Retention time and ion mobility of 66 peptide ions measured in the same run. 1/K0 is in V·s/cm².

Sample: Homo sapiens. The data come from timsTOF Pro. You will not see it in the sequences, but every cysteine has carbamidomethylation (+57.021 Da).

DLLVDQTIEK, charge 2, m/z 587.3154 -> 1/K0 0.925, RT 51.4 min
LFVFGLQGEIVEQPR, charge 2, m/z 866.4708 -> 1/K0 1.123, RT 84.3 min
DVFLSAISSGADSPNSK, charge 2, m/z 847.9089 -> 1/K0 1.083, RT 64.6 min
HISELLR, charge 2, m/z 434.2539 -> 1/K0 0.818, RT 25.2 min
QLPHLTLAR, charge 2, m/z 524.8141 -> 1/K0 0.885, RT 42.5 min
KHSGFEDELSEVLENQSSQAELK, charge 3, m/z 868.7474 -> 1/K0 1.003, RT 68.3 min
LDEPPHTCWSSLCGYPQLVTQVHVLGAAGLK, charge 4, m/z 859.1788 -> 1/K0 1.047, RT 84.5 min
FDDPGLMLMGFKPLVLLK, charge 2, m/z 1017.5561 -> 1/K0 1.246, RT 104.0 min
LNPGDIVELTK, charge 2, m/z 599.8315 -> 1/K0 0.903, RT 64.4 min
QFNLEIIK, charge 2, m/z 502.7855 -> 1/K0 0.878, RT 62.5 min
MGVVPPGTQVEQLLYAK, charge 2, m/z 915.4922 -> 1/K0 1.197, RT 79.5 min
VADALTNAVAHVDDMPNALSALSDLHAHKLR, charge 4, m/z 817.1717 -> 1/K0 1.035, RT 81.1 min
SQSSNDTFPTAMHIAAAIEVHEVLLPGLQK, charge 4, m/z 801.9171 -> 1/K0 1.043, RT 92.7 min
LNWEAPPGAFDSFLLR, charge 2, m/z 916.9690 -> 1/K0 1.122, RT 96.7 min
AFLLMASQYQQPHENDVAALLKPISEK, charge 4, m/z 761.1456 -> 1/K0 1.025, RT 82.6 min
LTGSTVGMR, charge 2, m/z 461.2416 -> 1/K0 0.801, RT 24.6 min
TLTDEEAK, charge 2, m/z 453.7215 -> 1/K0 0.817, RT 15.5 min
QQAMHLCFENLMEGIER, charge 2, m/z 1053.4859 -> 1/K0 1.206, RT 78.5 min
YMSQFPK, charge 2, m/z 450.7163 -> 1/K0 0.811, RT 32.1 min
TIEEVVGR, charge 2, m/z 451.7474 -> 1/K0 0.788, RT 32.2 min
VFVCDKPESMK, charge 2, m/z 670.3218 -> 1/K0 0.975, RT 30.5 min
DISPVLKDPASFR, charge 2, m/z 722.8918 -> 1/K0 1.007, RT 56.0 min
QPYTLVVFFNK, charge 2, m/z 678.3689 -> 1/K0 0.976, RT 78.8 min
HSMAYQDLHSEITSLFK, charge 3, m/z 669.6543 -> 1/K0 0.943, RT 70.8 min
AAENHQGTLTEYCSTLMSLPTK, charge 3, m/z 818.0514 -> 1/K0 0.955, RT 64.0 min
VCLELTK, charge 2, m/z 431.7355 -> 1/K0 0.838, RT 38.1 min
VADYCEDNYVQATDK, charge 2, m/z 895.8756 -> 1/K0 1.075, RT 39.2 min
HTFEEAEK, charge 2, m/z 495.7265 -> 1/K0 0.844, RT 8.5 min
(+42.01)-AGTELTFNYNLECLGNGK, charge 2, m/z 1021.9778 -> 1/K0 1.185, RT 79.6 min
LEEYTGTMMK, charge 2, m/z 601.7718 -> 1/K0 0.917, RT 39.2 min
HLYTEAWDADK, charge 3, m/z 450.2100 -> 1/K0 0.778, RT 35.7 min
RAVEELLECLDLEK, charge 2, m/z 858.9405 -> 1/K0 1.098, RT 73.7 min
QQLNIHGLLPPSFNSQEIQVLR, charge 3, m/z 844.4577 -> 1/K0 0.986, RT 84.4 min
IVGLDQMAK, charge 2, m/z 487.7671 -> 1/K0 0.849, RT 45.3 min
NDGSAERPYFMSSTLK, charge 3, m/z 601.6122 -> 1/K0 0.833, RT 46.4 min
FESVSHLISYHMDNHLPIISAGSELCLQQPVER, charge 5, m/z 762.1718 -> 1/K0 1.027, RT 81.8 min
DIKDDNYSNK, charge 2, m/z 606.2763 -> 1/K0 0.907, RT 15.7 min
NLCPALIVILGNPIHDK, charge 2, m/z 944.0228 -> 1/K0 1.268, RT 84.8 min
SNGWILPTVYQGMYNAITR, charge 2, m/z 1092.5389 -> 1/K0 1.269, RT 99.9 min
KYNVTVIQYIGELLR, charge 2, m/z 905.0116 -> 1/K0 1.134, RT 95.8 min
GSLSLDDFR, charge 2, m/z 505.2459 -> 1/K0 0.862, RT 27.8 min
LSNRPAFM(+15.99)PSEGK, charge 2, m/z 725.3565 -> 1/K0 1.014, RT 25.8 min
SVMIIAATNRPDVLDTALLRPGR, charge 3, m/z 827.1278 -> 1/K0 1.067, RT 74.5 min
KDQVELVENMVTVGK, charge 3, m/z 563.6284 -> 1/K0 0.853, RT 58.6 min
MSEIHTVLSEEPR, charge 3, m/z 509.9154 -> 1/K0 0.799, RT 42.5 min
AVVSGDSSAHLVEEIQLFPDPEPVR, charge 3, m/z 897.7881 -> 1/K0 1.111, RT 82.6 min
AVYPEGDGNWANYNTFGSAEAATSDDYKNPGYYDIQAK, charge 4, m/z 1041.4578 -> 1/K0 1.152, RT 73.0 min
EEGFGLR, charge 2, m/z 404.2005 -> 1/K0 0.773, RT 33.9 min
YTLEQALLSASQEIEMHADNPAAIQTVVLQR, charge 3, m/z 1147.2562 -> 1/K0 1.119, RT 105.2 min
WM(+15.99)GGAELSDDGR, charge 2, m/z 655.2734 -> 1/K0 0.928, RT 34.8 min
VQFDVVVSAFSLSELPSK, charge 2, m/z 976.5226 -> 1/K0 1.188, RT 97.3 min
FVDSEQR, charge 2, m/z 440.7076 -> 1/K0 0.796, RT 15.4 min
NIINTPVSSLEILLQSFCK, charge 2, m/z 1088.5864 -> 1/K0 1.254, RT 110.3 min
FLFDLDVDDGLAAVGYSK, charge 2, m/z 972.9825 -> 1/K0 1.163, RT 78.7 min
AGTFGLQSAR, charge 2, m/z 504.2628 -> 1/K0 0.861, RT 33.3 min
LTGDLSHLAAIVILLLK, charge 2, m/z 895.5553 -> 1/K0 1.192, RT 112.6 min
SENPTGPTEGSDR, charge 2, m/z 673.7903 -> 1/K0 0.939, RT 17.2 min
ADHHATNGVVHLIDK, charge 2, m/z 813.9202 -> 1/K0 1.057, RT 27.2 min
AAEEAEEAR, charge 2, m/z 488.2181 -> 1/K0 0.802, RT 3.2 min
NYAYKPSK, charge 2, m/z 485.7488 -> 1/K0 0.839, RT 8.3 min
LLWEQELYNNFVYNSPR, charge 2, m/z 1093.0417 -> 1/K0 1.246, RT 93.0 min
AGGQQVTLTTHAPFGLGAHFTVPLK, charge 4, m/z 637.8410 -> 1/K0 0.937, RT 72.3 min
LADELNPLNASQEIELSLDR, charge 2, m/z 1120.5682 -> 1/K0 1.237, RT 91.7 min
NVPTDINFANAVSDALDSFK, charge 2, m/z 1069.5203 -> 1/K0 1.248, RT 103.4 min
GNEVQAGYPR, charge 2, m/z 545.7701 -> 1/K0 0.860, RT 24.2 min
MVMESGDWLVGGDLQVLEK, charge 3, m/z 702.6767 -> 1/K0 0.975, RT 91.7 min